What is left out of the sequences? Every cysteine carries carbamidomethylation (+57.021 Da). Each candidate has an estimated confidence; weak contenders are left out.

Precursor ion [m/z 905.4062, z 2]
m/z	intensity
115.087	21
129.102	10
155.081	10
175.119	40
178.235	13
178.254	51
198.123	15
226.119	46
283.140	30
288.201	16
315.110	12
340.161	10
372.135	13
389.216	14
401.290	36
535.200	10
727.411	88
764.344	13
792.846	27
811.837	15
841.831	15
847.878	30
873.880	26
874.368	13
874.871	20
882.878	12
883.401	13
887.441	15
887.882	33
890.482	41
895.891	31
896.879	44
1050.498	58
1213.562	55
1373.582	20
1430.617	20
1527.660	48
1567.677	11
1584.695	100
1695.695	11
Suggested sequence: PQGPGCYCYPNDLLR (99%)
Modified residues: only the fixed ones
Chemical formula: C78H116N22O24S2
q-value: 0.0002
Measured neutral mass: 1808.798 Da
Order not fixed by the main ion series: P1-Q2, P10-D12
Annotation: internal GP 155.081, y1 175.119, a2 198.123, b2 226.119, b3 283.140, y2 288.201, internal PGC 315.110, internal QGPG 340.161, internal GPGC 372.135, y3 401.290, internal CYPN 535.200, y6 727.411, y12++ 764.344, y13++ 792.846, y14-H2O++ 847.878, y7 890.482, parent-NH3++ 896.879, y8 1050.498, y9 1213.562, y10 1373.582, y11 1430.617, y12 1527.660, y13-NH3 1567.677, y13 1584.695, y14-NH3 1695.695

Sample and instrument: organism=Moorella thermoacetica ATCC 39073. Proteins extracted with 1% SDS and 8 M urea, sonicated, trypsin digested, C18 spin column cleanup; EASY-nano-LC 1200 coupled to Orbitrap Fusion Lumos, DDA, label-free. For digestion, trypsin was used. Which instrument and fragmentation? Orbitrap Fusion Lumos and HCD.